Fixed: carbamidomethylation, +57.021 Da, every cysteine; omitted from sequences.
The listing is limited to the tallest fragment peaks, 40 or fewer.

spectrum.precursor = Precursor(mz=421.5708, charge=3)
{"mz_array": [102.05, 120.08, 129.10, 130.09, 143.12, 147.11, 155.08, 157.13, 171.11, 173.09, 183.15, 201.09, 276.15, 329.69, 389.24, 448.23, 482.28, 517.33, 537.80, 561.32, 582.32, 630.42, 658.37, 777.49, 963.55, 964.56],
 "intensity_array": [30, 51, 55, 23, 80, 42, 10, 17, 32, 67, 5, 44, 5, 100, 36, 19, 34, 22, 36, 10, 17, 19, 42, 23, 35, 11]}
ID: VAEGEFLKIEK 0.99
Monoisotopic mass: 1261.6918 Da | Precursor mass error: -1.0 ppm | Intensity explained: 75% | Protein: Large ribosomal subunit protein bL21 (rplU, Q88Q10) | Residues: 15-25 | Species: Pseudomonas putida | Precursor neutral mass: 1261.691 Da | Residues the ladder does not order: G4-E5
Explained peaks: 143.12: a2; 173.09: internal AE-CO; 129.10: y1-H2O; 120.08: immonium F; 201.09: internal AE; 147.11: y1; 537.80: y9-H2O 2+; 389.24: y3; 963.55: y8; 482.28: y8 2+; 171.11: b2; 102.05: immonium E; 130.09: y1-NH3; 777.49: y6; 517.33: y4; 630.42: y5; 582.32: y10 2+; 276.15: y2

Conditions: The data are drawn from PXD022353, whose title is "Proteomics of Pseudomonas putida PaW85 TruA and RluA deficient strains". The sample analysed here came from Pseudomonas putida KT2440. Conditions of this sample: strain: PaW85 (KT2440 isogenic); material: whole cells; genotype: wild type; medium: M9 glucose + casamino acids; time: mid-log phase. Proteins were cut into peptides with trypsin. Acquisition was done on LTQ Orbitrap XL.